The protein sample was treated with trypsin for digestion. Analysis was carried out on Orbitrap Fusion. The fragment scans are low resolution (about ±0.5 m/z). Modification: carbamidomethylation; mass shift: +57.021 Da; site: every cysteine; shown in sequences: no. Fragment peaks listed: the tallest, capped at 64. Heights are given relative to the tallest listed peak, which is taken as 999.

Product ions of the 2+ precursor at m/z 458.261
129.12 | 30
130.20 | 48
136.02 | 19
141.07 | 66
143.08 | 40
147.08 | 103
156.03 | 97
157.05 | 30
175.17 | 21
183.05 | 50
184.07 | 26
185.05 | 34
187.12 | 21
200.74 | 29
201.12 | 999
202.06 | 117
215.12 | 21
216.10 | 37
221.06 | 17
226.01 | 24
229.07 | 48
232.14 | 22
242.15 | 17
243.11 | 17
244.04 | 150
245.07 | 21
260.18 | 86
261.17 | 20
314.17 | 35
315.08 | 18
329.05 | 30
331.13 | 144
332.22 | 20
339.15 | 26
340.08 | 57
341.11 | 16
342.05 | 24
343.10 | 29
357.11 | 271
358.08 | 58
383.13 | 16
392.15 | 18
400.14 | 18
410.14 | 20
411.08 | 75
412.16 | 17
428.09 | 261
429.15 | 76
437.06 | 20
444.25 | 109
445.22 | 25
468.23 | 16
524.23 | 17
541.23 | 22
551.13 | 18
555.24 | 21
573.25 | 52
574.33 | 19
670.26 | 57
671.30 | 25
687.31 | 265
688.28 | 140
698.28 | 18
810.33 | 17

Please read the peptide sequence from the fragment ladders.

With a charge of 2+, the precursor at m/z 458.261 amounts to 914.507 Da as a neutral molecule.

The y series goes from the C-terminus, and its starting value is water plus a proton (19.018):
y1 147.08: +128.06 = K/Q
y2 260.18: +113.10 = L/I
y3 331.13: +70.95 = A
y4 444.25: +113.12 = L/I
y5 573.25: +129.00 = E
y6 687.31: +114.06 = N
Remaining mass between the last y ion and MH+: 228.20 = tentatively D + L/I, or E + V, or M + P, or N + N, order unknown

With a proton (1.007) as the starting point, the b ladder from the N-terminus reads:
b2 229.07: +228.06 = tentatively D + L/I, or E + V, or M + P, or N + N, order unknown
b3 343.10: +114.03 = N

These steps get as far as [gap 228.06]NELAL(K/Q), leaving the gaps open. Read L as L or I.

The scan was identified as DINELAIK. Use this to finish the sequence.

DI weighs 228.111, for the gap of 228.06.
Calculated mass 914.507 Da; observed 914.507 Da.

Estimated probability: 0.99
Fragment ions: y1-H2O 129.12, y1 147.08, a2 201.12, b2 229.07, y2 260.18, y3-NH3 314.17, y3 331.13, b3 343.10, y4 444.25, y4 13C 445.22, y5-H2O 555.24, y5 573.25, y5 13C 574.33, y6-NH3 670.26, y6-NH3 13C 671.30, y6 687.31, y6 13C 688.28